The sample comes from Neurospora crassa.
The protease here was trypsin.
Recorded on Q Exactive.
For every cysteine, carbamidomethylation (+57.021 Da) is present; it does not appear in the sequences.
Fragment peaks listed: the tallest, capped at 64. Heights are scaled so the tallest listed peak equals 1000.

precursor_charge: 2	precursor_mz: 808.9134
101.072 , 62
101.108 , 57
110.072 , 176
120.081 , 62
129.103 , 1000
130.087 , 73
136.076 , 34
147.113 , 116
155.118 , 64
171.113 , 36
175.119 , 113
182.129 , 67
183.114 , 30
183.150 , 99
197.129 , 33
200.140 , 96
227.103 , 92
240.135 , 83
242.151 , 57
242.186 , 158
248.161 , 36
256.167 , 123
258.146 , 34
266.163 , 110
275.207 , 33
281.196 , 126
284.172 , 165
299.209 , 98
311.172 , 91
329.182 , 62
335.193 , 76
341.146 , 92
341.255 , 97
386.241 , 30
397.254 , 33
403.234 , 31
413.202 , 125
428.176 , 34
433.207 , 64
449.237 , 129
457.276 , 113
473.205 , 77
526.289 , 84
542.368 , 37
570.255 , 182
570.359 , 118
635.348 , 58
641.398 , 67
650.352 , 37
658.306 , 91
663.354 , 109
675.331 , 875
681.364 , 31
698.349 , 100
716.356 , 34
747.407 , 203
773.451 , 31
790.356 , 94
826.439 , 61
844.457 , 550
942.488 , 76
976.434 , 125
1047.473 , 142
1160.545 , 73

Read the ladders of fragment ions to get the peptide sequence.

A neutral mass of 1615.812 Da follows from the precursor at m/z 808.9134 with charge 2+.

From the C-terminus, the y series, with water plus one proton (19.018) as its origin:
y1 147.113: +128.095 = K
y2 248.161: +101.048 = T
y3 335.193: +87.032 = S
y4 449.237: +114.044 = N
y6 675.331: +226.094 = a gap consistent with E + P
y7 790.356: +115.025 = D
y8 976.434: +186.078 = W
y9 1047.473: +71.039 = A
y10 1160.545: +113.072 = L/I
Step from the last y ion to MH+: 456.27 = a stretch that the mass alone does not identify

From the N-terminus, the b series, with one proton (1.007) as its origin:
b2 200.140: +199.133 = a gap consistent with A + K
b3 299.209: +99.069 = V
b4 386.241: +87.032 = S
b5 457.276: +71.035 = A
b6 570.359: +113.083 = L/I
b7 641.398: +71.039 = A
b9 942.488: +301.090 = a gap consistent with D + W

These steps get as far as <199.133>VSALAWD<226.094>NSTK, leaving the gaps open. Leu and Ile weigh the same, so both are written L.

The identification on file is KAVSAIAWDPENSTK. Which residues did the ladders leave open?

The gap of 199.133 is KA, calculated 199.132.
The gap of 226.094 is PE, calculated 226.095.
Peptide mass: 1615.821 Da (calculated).

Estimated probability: 99%
Interpreted peaks: 147.113 y_1 | 248.161 y_2 | 335.193 y_3 | 449.237 y_4 | 675.331 y_6 | 790.356 y_7 | 976.434 y_8 | 1047.473 y_9 | 1160.545 y_10 | 200.140 b_2 | 299.209 b_3 | 386.241 b_4 | 457.276 b_5 | 570.359 b_6 | 641.398 b_7 | 942.488 b_9 | 129.103 y_1-H2O | 130.087 y_1-NH3 | 658.306 y_6-NH3 | 182.129 b_2-H2O | 183.114 b_2-NH3 | 281.196 b_3-H2O | 101.108 a_1 | 542.368 a_6 | 240.135 internal AVS-H2O | 256.167 internal AIA | 258.146 internal AVS | 329.182 internal AVSA | 341.146 internal PEN | 428.176 internal PENS